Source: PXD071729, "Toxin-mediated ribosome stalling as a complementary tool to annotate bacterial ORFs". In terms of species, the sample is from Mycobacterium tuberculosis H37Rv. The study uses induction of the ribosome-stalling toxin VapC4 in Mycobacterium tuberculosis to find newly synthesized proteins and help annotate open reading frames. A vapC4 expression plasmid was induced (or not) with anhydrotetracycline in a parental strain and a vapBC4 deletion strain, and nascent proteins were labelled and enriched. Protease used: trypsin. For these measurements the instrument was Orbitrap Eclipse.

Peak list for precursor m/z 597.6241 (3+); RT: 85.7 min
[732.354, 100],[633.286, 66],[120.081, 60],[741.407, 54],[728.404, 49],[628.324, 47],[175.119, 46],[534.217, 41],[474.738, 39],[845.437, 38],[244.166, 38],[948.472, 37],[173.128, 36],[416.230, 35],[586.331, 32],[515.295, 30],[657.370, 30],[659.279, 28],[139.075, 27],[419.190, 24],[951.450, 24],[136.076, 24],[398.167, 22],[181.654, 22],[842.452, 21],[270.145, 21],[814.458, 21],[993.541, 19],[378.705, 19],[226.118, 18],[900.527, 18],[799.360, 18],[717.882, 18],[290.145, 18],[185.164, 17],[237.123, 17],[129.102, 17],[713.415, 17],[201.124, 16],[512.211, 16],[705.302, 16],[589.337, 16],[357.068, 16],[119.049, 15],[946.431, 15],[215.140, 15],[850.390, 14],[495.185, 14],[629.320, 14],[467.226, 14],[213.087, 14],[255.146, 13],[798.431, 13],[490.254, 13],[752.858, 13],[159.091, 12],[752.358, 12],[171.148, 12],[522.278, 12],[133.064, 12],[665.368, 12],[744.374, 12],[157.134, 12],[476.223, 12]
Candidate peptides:
  TSVPGAGDNFLVVDEDR (99%)
Modifications: none
Formula: C76H119N21O29
Mass error: +1.2 ppm
Share of listed intensity explained: 34%
Protein match: Translation initiation factor IF-2 (infB, P9WKK1)
Residues: 644-660
Taxon: Mycobacterium tuberculosis
Precursor neutral mass: 1789.850 Da
Peptide ends: one end was not made by the enzyme
Annotated peaks: 732.354 is y6, 633.286 is y5, 120.081 is imm. F, 175.119 is y1, 534.217 is y4, 845.437 is y7, 419.190 is y3, 398.167 is internal PGAGD, 270.145 is b3-18, 226.118 is internal PGA, 799.360 is b9, 290.145 is y2, 512.211 is internal PGAGDN, 946.431 is b10, 752.858 is y14^2 13C, 752.358 is y14^2